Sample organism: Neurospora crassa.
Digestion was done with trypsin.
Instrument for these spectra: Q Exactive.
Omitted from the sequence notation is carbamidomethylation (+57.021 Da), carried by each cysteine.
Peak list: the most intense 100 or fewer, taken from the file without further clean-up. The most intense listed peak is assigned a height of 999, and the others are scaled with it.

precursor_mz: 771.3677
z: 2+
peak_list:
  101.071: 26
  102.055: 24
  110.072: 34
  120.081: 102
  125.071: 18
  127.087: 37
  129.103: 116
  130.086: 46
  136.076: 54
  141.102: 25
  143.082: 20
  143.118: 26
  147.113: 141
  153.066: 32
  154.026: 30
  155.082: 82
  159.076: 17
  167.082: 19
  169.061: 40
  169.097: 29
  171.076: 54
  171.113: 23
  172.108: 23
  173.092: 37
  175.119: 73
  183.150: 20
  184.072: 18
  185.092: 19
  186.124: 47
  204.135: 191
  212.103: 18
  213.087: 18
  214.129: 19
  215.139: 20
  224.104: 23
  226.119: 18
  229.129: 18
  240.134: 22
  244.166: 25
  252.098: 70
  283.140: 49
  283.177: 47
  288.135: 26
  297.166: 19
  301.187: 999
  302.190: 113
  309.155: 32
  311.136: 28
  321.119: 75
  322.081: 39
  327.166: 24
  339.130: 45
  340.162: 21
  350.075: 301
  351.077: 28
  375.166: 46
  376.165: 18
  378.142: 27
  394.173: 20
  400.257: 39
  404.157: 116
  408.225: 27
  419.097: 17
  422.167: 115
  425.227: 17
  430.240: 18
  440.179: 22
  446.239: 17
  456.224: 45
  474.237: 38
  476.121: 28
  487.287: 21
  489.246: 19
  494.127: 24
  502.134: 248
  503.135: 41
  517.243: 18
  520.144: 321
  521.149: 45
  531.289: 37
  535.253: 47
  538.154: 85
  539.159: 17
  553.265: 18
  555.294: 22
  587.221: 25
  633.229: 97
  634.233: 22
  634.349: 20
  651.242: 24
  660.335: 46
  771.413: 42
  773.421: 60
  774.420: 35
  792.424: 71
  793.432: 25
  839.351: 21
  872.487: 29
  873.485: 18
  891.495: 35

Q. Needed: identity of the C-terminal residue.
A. K (lysine).

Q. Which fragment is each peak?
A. 147.113 y1, 204.135 y2, 301.187 y3, 400.257 y4, 487.287 y5, 634.349 y6, 792.424 y8, 891.495 y9, 169.061 b2, 350.075 b3, 538.154 b5, 651.242 b6, 129.103 y1-18, 130.086 y1-17, 186.124 y2-18, 283.177 y3-18, 252.098 b3-98, 339.130 b4-98, 419.097 b4-18, 440.179 b5-98, 520.144 b5-18, 553.265 b6-98, 633.229 b6-18, 322.081 a3, 127.087 internal-PG-28, 155.082 internal-PG, 159.076 internal-GT, 215.139 internal-TL, 101.071 imm Q, 120.081 imm F, 302.190 y3 13C, 351.077 b3 13C, 521.149 b5-18 13C, 539.159 b5 13C, 634.233 b6-18 13C, 793.432 y8 13C

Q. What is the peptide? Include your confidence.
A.
* [Gln->pyro-Glu]-QGT[Phospho]STLVGTFSVPGK, 0.90
* [Gln->pyro-Glu]-QGTS[Phospho]TLVGTFSVPGK, 0.05

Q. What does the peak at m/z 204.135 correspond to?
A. m/z 204.135 is due to y2, that is, the last 2 residues (GK), charge 1+.

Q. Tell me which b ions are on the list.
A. b2, b3, b5 and b6.

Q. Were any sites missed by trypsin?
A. Zero.